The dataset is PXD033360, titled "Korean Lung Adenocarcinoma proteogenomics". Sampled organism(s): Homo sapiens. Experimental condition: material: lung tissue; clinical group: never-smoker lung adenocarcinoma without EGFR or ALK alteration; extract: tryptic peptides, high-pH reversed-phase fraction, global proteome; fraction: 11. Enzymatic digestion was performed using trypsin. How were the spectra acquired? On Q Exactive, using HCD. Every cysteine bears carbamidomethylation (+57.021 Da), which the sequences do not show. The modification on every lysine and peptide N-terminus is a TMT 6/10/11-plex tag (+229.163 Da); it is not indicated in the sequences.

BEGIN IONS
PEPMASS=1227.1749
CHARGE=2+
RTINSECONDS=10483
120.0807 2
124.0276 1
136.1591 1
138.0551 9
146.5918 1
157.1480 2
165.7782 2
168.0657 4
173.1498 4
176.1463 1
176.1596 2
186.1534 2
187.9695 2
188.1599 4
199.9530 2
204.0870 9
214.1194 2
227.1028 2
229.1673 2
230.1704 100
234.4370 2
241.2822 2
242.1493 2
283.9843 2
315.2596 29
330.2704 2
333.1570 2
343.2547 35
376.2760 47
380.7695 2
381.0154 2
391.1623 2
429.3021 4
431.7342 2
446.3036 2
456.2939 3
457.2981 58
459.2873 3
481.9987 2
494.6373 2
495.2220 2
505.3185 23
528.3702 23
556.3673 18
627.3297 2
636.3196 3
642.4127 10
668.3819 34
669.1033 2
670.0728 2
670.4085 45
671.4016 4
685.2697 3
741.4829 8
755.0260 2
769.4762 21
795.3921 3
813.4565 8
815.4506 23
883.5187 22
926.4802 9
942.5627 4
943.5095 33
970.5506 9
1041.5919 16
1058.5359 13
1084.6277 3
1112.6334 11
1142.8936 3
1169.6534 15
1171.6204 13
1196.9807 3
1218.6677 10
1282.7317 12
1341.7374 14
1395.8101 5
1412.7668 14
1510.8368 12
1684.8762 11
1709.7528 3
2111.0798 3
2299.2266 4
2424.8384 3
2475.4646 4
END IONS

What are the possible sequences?
INVNVNSAAGLLDQFYEK
Reliability: 99%
Not ruled out: none

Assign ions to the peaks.
immonium F	120.0807
int. NV	214.1194
tag ion	230.1704
int. AGL	242.1493
a1	315.2596
b1	343.2547
y1	376.2760
int. DQF	391.1623
a2	429.3021
b2	457.2981
y2	505.3185
a3	528.3702
b3	556.3673
a4	642.4127
y3	668.3819
b4	670.4085
a5	741.4829
b5	769.4762
y4	815.4506
b6	883.5187
y5-NH3	926.4802
a7	942.5627
y5	943.5095
b7	970.5506
b8	1041.5919
y6	1058.5359
a9	1084.6277
b9	1112.6334
b10	1169.6534
y7	1171.6204
p-NH3++	1218.6677
b11	1282.7317
y9	1341.7374
b12	1395.8101
y10	1412.7668
b13	1510.8368
y13	1684.8762
y17	2111.0798

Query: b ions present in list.
b1, b2, b3, b4, b5, b6, b7, b8, b9, b10, b11, b12 and b13.

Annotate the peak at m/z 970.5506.
m/z 970.5506 is identified as b7, representing the first 7 residues (INVNVNS), charge 1+.